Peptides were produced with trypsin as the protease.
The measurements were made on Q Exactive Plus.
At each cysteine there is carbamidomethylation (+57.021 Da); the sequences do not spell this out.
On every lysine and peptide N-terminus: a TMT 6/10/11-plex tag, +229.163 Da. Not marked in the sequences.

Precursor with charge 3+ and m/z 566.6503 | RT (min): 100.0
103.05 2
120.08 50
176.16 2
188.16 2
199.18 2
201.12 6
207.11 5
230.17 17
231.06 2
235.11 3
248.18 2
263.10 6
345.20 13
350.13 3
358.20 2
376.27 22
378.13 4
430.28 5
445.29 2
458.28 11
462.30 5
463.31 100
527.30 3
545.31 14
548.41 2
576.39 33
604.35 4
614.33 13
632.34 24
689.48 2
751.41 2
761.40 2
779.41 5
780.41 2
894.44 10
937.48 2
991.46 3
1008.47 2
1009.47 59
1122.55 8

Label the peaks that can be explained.
376.27 [y1] | 463.31 [y2] | 576.39 [y3] | 689.48 [y4] | 345.20 [b1] | 458.28 [b2] | 545.31 [b3] | 632.34 [b4] | 779.41 [b5] | 894.44 [b6] | 1009.47 [b7] | 1122.55 [b8] | 445.29 [y2-H2O] | 527.30 [b3-H2O] | 614.33 [b4-H2O] | 761.40 [b5-H2O] | 991.46 [b7-H2O] | 430.28 [a2] | 604.35 [a4] | 201.12 [int. IS] | 207.11 [int. SF-CO] | 231.06 [int. DD] | 235.11 [int. SF] | 263.10 [int. FD] | 350.13 [int. SFD] | 378.13 [int. FDD] | 120.08 [imm. F] | 230.17 [whole tag]

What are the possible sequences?
DISSFDDLISK
P(correct): 99%

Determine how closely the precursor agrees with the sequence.
The calculated value is m/z 566.6502, and the resulting error is +0.1 ppm.

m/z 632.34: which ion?
m/z 632.34, ion b4, the first 4 residues (DISS), charge 1+.